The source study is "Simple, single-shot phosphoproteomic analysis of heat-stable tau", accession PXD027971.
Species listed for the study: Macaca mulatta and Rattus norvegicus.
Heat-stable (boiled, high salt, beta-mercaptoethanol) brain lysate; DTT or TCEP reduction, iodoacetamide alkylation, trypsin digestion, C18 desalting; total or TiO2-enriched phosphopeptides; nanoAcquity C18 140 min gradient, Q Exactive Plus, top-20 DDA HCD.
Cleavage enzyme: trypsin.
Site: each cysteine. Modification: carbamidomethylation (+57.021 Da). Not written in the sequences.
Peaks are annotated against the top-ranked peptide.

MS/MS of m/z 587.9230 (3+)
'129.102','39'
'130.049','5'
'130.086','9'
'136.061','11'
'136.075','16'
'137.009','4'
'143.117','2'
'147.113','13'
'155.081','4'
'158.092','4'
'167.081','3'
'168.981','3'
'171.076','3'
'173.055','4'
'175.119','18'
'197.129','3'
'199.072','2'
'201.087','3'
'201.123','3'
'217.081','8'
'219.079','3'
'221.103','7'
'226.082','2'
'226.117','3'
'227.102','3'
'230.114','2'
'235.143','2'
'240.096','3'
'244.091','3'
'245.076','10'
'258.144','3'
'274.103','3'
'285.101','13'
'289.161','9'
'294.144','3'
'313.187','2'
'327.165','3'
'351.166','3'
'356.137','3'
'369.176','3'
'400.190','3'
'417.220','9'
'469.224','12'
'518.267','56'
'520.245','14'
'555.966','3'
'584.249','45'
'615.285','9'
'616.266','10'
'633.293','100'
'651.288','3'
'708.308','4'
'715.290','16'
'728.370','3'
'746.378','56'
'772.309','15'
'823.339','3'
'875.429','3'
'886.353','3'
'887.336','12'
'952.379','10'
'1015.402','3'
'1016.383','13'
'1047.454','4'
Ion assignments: 158.092: y1-NH3; 173.055: internal GN(deam); 175.119: y1; 199.072: internal DT-H2O; 217.081: internal DT; 219.079: internal M(ox)A; 221.103: b2-CH4SO; 230.114: internal TQ; 245.076: internal N(deam)E; 285.101: b2; 289.161: y2; 356.137: b3; 400.190: y3-NH3; 417.220: y3; 469.224: b4; 518.267: y4; 584.249: b5; 615.285: y5-H2O; 616.266: y5-NH3; 633.293: y5; 651.288: b6-CH4SO; 708.308: b7-CH4SO; 715.290: b6; 728.370: y6-H2O; 746.378: y6; 772.309: b7; 823.339: b8-CH4SO; 875.429: y7; 887.336: b8; 952.379: b9-CH4SO; 1016.383: b9
Assignment: HM(ox)ALDMGN(deam)EIDTQNR (confidence 90%); else H(ox)MALDMGN(deam)EIDTQNR (confidence 5%)
The doubt is over which residue is modified.
Formula: C69H112N22O28S2
Mass error: +0.8 ppm